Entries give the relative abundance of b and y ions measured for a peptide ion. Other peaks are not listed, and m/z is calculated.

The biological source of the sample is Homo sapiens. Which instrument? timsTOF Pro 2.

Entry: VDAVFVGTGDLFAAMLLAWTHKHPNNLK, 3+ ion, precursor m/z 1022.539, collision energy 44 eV
215.103 59 b2
286.140 90 b3
385.208 100 b4
532.277 86 b5
631.345 66 b6
688.366 69 b7
722.394 49 y6
789.414 54 b8
887.483 97 y15++
987.548 24 y8
996.535 49 y17++
1053.078 76 y18++
1074.547 92 b11
1110.591 57 y19++
1139.102 51 y20++
1172.612 64 b22++
1218.136 77 y22++
1221.615 44 b12
1267.670 46 y23++
1274.675 41 y10
1292.652 59 b13
1341.205 66 y24++
1345.712 7 y11
1346.689 69 b25++
1458.796 49 y12

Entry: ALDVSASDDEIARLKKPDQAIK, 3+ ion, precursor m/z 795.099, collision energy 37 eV
300.155 41 b3
331.234 11 y3
399.224 22 b4
557.293 26 b6
671.372 21 y6
799.467 17 y7
914.002 26 y16++
949.521 29 y17++
963.002 26 b18++
993.037 100 y18++
1003.421 31 b10
1042.571 41 y19++
1100.084 23 y20++

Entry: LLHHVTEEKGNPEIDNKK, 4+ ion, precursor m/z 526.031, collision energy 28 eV
251.150 16 b4++
275.208 17 y2
300.684 29 b5++
364.234 40 b3
389.251 15 y3
422.232 32 y7++
501.293 31 b4
504.278 59 y4
507.764 24 y9++
544.298 17 b9++
571.812 22 y10++
572.809 41 b10++
600.362 27 b5
617.362 100 y5
629.831 85 b11++
636.333 15 y11++
678.357 24 b12++
700.854 16 y12++
701.409 15 b6
742.878 21 b13++
746.404 23 y6
751.378 24 y13++
799.420 17 b14++
800.912 25 y14++
830.452 13 b7
843.457 29 y7
856.934 34 b15++
869.442 32 y15++
957.500 5 y8
959.495 31 b8
1014.521 13 y9
1087.589 9 b9
1142.616 13 y10

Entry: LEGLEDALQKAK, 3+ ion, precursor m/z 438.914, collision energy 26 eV
346.245 77 y3
451.751 77 y8++
474.303 27 y4
508.293 65 y9++
536.803 80 y10++
542.282 63 b5
549.295 36 b10++
584.814 53 b11++
587.388 61 y5
601.325 100 y11++
657.309 57 b6
658.425 55 y6
773.452 45 y7
902.494 52 y8
1015.578 64 y9

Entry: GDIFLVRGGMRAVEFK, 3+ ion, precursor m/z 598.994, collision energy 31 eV
286.140 14 b3
294.181 38 y2
375.219 8 y6++
423.224 4 y3
433.208 9 b4
522.292 6 y4
546.292 6 b5
575.811 7 y10++
593.329 8 y5
601.827 15 b11++
625.345 11 y11++
637.345 8 b12++
645.361 10 b6
681.887 24 y12++
686.880 9 b13++
749.430 4 y6
751.401 100 b14++
755.422 46 y13++
801.462 7 b7
811.964 22 y14++
824.935 37 b15++
869.477 8 y15++
937.492 6 y8
994.514 6 y9
1046.545 5 b10

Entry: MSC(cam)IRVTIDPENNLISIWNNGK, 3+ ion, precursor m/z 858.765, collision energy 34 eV
318.177 52 y3
379.110 53 b3
424.710 50 b7++
432.220 71 y4
466.253 100 y8++
492.194 56 b4
538.765 84 b9++
579.817 38 y10++
618.299 60 y5
636.838 50 y11++
648.296 28 b5
651.813 51 b11++
708.834 71 b12++
731.383 56 y6
747.364 71 b6
749.886 40 y13++
765.856 61 b13++
807.400 78 y14++
818.416 41 y7
822.398 73 b14++
848.412 71 b7
878.940 84 b15++
914.465 25 y16++
922.456 64 b16++
931.500 65 y8
961.496 32 b8
1044.584 46 y9
1072.037 34 b18++
1076.523 40 b9
1129.059 47 b19++
1158.627 39 y10
1173.575 13 b10
1272.670 44 y11
1302.618 35 b11
1416.661 44 b12
1498.765 40 y13